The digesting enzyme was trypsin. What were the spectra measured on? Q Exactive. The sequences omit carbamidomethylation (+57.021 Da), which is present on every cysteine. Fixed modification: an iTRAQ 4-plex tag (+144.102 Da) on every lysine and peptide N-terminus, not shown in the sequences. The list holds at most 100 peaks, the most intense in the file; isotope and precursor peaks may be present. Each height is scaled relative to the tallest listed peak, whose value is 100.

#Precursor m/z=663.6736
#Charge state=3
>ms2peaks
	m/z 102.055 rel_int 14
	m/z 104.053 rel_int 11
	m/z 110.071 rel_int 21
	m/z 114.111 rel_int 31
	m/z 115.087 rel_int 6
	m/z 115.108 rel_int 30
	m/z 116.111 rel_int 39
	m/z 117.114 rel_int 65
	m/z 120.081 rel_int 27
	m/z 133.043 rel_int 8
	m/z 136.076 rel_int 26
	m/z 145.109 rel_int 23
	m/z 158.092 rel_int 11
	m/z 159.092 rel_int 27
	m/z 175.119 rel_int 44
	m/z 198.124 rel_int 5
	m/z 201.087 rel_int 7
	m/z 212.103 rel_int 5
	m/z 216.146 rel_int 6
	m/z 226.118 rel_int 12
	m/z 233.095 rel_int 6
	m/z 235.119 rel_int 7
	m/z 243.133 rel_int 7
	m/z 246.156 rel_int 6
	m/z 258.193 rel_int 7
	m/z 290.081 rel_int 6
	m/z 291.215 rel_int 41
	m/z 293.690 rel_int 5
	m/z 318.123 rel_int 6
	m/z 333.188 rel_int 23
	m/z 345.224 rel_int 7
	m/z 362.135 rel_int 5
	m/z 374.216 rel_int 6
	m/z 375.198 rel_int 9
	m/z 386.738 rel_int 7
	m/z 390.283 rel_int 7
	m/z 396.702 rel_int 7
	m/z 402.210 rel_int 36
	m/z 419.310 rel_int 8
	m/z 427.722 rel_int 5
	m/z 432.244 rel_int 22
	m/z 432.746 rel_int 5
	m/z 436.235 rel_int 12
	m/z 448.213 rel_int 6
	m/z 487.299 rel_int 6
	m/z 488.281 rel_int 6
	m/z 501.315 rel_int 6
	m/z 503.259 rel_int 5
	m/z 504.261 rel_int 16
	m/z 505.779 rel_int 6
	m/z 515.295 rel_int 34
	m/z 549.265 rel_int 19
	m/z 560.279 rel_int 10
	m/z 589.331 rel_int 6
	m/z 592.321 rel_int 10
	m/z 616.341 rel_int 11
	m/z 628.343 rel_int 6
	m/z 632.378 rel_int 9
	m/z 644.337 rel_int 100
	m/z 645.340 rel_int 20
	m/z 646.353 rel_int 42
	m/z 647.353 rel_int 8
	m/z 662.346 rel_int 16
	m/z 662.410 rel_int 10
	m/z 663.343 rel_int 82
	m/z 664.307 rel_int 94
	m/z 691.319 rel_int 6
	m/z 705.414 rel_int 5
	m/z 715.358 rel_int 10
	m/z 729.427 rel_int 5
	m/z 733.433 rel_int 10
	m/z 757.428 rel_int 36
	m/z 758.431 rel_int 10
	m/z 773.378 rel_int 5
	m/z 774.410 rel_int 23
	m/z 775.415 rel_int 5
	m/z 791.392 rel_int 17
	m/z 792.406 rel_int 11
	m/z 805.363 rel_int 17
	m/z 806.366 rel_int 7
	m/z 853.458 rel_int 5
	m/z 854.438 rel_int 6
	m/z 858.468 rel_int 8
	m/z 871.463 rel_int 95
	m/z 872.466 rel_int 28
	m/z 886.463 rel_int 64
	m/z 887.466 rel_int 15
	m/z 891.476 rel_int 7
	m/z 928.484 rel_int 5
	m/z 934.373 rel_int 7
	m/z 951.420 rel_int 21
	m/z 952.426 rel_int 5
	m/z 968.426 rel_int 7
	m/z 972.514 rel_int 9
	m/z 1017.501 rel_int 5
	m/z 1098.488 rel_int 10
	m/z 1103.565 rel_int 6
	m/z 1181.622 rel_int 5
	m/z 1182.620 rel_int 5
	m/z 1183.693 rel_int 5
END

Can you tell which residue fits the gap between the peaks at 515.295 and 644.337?
The residue mass of glutamate (E) is 129.043, which matches the gap of 129.042.

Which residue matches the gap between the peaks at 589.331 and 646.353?
The match is glycine (G): gap 57.022, residue mass 57.021.

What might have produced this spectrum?
AGELELEMTPQGTLAER (0.99)

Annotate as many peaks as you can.
ion	m/z
imm(E)	102.055
imm(M)	104.053
reporter ion	114.111
reporter ion	115.108
reporter ion	116.111
reporter ion	117.114
whole tag	145.109
y1-NH3	158.092
y1	175.119
int. PQ-CO	198.124
int. AE	201.087
b1	216.146
int. PQ	226.118
int. MT	233.095
int. EL	243.133
int. EMT	362.135
a3	374.216
y3	375.198
b3	402.210
y8-NH3^2	427.722
y8^2	436.235
a4	487.299
y4	488.281
b4	515.295
y5	589.331
a5	616.341
y6-H2O	628.343
b5	644.337
b5 M+1	645.340
y6	646.353
y6 M+1	647.353
a6	729.427
b6	757.428
b6 M+1	758.431
y7	774.410
y7 M+1	775.415
y8-H2O	853.458
y8-NH3	854.438
a7	858.468
y8	871.463
y8 M+1	872.466
b7	886.463
b7 M+1	887.466
y9	972.514
b8	1017.501

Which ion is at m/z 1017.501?
At m/z 1017.501: b8, corresponding to the first 8 residues (AGELELEM), charge 1+.

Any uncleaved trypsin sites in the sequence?
None present.

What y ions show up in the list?
y1, y3, y4, y5, y6, y7, y8 and y9.